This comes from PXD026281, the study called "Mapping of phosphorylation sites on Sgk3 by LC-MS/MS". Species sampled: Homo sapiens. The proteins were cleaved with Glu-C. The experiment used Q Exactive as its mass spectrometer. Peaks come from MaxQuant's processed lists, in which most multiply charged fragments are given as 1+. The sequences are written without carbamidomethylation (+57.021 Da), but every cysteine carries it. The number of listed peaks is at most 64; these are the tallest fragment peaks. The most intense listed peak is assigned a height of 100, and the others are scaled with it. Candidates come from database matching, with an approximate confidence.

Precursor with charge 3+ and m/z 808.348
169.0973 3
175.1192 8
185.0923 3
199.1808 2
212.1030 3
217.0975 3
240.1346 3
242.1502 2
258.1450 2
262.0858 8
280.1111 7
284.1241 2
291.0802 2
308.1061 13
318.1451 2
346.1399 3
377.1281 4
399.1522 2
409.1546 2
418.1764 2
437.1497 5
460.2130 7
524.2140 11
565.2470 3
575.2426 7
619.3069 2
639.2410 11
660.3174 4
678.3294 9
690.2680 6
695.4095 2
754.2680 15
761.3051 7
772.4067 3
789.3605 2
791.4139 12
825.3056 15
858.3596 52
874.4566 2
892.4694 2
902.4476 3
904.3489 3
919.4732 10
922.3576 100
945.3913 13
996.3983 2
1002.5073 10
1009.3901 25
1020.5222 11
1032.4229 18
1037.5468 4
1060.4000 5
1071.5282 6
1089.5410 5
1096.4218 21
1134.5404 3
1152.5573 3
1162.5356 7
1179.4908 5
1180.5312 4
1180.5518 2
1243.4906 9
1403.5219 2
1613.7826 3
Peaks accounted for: 175.1192 -> y1 +R, 524.2140 -> y4 +SM[Oxidation]D, 639.2410 -> y5 +D, 754.2680 -> y6 +D, 825.3056 -> y7 +A, 922.3576 -> y8 +P, 1009.3901 -> y9 +S, 1096.4218 -> y10 +S, 1243.4906 -> y11 +F, 1403.5219 -> y12 +C, 308.1061 -> b2 +FC, 437.1497 -> b3 +E, 565.2470 -> b4 +K, 678.3294 -> b5 +L, 791.4139 -> b6 +L, 919.4732 -> b7 +Q, 1020.5222 -> b8 +T, 1180.5518 -> b9 +C, 460.2130 -> y4-CH4SO, 575.2426 -> y5-CH4SO, 690.2680 -> y6-CH4SO, 761.3051 -> y7-CH4SO, 858.3596 -> y8-CH4SO, 904.3489 -> y8-H2O, 945.3913 -> y9-CH4SO, 1032.4229 -> y10-CH4SO, 1179.4908 -> y11-CH4SO, 660.3174 -> b5-H2O, 902.4476 -> b7-NH3, 1002.5073 -> b8-H2O, 1162.5356 -> b9-H2O, 280.1111 -> a2, 409.1546 -> a3, 1152.5573 -> a9, 169.0973 -> PA internal, 185.0923 -> SP internal, 240.1346 -> EK-H2O internal, 242.1502 -> LQ internal, 258.1450 -> EK internal, 262.0858 -> TC internal, 284.1241 -> PAD internal, 399.1522 -> PADD internal, 418.1764 -> CEK internal
Sequence: FCEKLLQTCFSSPADDSM[Oxidation]DR
ID confidence: almost certain, 99%
PTMs: oxidation on M18
Cleavages seen: 16 of 19
Organism: Homo sapiens